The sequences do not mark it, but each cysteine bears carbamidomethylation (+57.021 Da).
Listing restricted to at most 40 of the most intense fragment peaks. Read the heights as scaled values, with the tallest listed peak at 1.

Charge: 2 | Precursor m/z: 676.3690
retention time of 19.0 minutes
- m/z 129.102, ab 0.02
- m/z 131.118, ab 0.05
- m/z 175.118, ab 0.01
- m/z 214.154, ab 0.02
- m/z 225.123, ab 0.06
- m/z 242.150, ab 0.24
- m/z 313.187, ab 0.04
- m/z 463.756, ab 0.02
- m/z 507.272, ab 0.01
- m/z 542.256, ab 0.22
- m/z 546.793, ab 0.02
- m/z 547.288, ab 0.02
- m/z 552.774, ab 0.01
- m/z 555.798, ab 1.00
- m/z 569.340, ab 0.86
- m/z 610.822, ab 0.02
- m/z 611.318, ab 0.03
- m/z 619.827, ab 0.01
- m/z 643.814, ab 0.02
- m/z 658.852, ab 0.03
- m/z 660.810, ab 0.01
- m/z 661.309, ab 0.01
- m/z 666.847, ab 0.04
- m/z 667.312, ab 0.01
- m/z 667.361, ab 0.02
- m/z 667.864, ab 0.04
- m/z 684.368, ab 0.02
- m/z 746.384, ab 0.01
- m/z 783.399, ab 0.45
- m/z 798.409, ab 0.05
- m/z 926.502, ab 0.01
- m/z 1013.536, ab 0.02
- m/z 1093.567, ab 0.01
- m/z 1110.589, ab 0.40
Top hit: LQPSKNDPPSLR [99%]
Formula: C58H98N18O19
Calculated monoisotopic mass: 1350.7256 Da
Matched intensity: 93%
Neutral mass: 1350.723 Da
Order taken from the database: P8-L11
Peak labels: 175.118 -> y1; 214.154 -> a2; 225.123 -> b2-NH3; 242.150 -> b2; 313.187 -> int PSK; 463.756 -> y8++; 507.272 -> y9++; 542.256 -> int PSKND; 546.793 -> y10-H2O++; 547.288 -> y10-NH3++; 555.798 -> y10++; 569.340 -> y5; 610.822 -> y11-H2O++; 611.318 -> y11-NH3++; 619.827 -> y11++; 667.361 -> p-H2O++; 684.368 -> y6; 783.399 -> b7; 798.409 -> y7; 926.502 -> y8; 1013.536 -> y9; 1093.567 -> y10-NH3; 1110.589 -> y10

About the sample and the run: The sample: run type: standard. Fragmentation was carried out by HCD. Material: synthetic peptides.